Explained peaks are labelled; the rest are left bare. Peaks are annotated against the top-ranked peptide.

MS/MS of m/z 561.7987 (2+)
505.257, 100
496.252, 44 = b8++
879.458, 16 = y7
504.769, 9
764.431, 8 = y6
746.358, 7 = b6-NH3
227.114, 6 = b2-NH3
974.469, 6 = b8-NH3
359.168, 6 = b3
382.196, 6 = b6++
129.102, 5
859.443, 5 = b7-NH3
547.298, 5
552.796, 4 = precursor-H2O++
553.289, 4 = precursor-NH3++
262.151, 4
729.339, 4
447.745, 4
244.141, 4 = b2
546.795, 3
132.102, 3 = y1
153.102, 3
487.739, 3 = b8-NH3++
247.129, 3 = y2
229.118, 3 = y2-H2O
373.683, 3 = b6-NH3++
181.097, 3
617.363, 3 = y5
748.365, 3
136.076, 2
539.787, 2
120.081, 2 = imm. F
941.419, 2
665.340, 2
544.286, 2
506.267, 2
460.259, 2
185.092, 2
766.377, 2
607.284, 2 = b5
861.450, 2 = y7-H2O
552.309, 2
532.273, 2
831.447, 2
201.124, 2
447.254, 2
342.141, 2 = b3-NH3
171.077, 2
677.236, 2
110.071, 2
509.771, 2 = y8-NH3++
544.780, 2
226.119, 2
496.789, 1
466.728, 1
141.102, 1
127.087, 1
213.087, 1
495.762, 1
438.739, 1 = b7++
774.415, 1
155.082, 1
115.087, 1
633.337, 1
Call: SRDFTRLDL (0.99)
Elemental formula: C48H79N15O16
Share of listed intensity explained: 43%
Cleavages seen: 7 of 8
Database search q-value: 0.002
Source protein: Polypyrimidine tract-binding protein 3 (PTBP3, O95758)
Protein's organism: Homo sapiens
Precursor neutral mass: 1121.583 Da
Stretches of unproven order: S1-R2

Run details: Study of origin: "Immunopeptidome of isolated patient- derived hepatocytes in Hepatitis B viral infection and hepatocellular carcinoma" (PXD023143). The sample derives from Homo sapiens. Sample details: extract: HLA-I bound peptides (immunoprecipitation). There was no protease digestion in this experiment. These are HCD spectra acquired on Orbitrap Fusion Lumos.